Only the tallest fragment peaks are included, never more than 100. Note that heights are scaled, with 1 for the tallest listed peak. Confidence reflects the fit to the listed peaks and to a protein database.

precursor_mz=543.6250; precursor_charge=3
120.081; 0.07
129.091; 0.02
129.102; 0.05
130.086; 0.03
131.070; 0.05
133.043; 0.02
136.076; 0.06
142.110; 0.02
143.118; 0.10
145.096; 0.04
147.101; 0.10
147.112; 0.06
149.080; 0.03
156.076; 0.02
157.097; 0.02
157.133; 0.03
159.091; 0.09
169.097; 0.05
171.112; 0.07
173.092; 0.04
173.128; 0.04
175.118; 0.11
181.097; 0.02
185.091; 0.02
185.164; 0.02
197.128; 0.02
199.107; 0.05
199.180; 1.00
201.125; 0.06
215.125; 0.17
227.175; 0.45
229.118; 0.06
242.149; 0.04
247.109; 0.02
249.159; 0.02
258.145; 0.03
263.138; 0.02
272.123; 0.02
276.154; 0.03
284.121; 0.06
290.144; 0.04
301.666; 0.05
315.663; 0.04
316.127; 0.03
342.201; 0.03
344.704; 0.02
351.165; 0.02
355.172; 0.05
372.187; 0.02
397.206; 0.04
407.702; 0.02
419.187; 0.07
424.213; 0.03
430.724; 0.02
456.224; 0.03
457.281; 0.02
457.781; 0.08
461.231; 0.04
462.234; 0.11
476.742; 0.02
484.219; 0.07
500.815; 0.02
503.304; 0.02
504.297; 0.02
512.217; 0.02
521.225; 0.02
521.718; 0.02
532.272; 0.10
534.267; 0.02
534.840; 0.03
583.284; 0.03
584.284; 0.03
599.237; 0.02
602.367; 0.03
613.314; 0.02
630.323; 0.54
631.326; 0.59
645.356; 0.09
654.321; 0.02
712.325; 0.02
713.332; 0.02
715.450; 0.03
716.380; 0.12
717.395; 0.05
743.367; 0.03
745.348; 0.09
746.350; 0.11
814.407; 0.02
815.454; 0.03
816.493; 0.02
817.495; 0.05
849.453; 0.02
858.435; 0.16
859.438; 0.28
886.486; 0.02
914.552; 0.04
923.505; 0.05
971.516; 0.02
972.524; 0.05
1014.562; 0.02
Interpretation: TALGSGQGAAVALLEDR - strong, 90%
Mods: none
Elemental formula: C68H117N21O25
Calculated mass: 1627.8529 Da
Precursor mass error: +0.1 ppm
Neutral mass: 1627.853 Da
Cleavage: one end was not made by the enzyme
Annotation: 145.096 a2, 173.092 b2, 175.118 y1, 290.144 y2, 419.187 y3, 532.272 y4, 645.356 y5, 654.321 b8-H2O, 743.367 b9, 814.407 b10, 815.454 y7, 886.486 y8, 1014.562 y10

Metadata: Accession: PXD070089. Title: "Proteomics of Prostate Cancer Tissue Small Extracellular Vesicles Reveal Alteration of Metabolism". Organism(s): Mus musculus. The sample: material: prostate tissue small extracellular vesicles; extract: ultracentrifugation with iodixanol density cushion. Proteins were proteolysed with trypsin. These are HCD spectra acquired on Q Exactive HF.